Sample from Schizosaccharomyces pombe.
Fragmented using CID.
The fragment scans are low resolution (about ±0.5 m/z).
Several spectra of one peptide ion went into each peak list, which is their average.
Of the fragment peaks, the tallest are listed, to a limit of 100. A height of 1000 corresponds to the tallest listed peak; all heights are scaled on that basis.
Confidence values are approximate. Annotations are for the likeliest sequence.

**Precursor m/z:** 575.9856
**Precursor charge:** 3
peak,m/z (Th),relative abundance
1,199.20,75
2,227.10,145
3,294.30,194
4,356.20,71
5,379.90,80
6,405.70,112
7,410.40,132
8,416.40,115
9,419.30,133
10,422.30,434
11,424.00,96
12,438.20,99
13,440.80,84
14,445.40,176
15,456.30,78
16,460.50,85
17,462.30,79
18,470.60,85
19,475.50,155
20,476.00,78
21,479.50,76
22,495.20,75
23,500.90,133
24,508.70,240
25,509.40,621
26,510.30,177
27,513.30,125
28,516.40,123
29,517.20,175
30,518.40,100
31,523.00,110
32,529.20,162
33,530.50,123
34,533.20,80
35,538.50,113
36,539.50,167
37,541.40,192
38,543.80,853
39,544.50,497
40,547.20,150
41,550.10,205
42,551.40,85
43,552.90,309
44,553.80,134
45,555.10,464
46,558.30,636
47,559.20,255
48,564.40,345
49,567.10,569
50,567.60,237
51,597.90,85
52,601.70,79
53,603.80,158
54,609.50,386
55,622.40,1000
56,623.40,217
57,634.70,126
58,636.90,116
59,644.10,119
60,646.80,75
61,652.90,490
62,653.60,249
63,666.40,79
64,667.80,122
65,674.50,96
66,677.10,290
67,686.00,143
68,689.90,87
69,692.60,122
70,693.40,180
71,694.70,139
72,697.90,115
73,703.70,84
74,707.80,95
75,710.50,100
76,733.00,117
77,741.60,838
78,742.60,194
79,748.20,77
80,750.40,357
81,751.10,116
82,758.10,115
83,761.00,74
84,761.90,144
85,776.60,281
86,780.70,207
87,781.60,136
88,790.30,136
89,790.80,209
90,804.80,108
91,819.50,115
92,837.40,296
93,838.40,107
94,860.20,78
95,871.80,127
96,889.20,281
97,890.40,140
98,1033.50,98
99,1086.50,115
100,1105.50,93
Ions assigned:
- y2 +FK, 294.30
- y3 +Q, 422.30
- y4 +S, 509.40
- y5 +I, 622.40
- y6 +A, 693.40
- y8 +GS, 837.40
- y8^2, 419.30
- y9^2 +I, 476.00
- y13^2, 686.00
- y14^2 +E, 750.40
- b2 +II, 227.10
- b3 +E, 356.20
- b7, 776.60
- b8^2 +I, 445.40
- b10 +GS, 1033.50
- b11^2 +A, 552.90
- b12^2 +I, 609.50
- b13^2 +S, 652.90
- b15^2 +QF, 790.80
- b11-H2O^2, 543.80
- a2, 199.20
- y4 iso1, 510.30
- y5 iso1, 623.40
- y8 iso1, 838.40
Candidate peptides:
1. IIEFTTAIGSAISQFK (very high)
Formula: C80H128N18O24 | Matched intensity: 36% | Backbone bonds with an ion: 10 of 15 | Order not shown by the fragments: F4-A7, G9-S10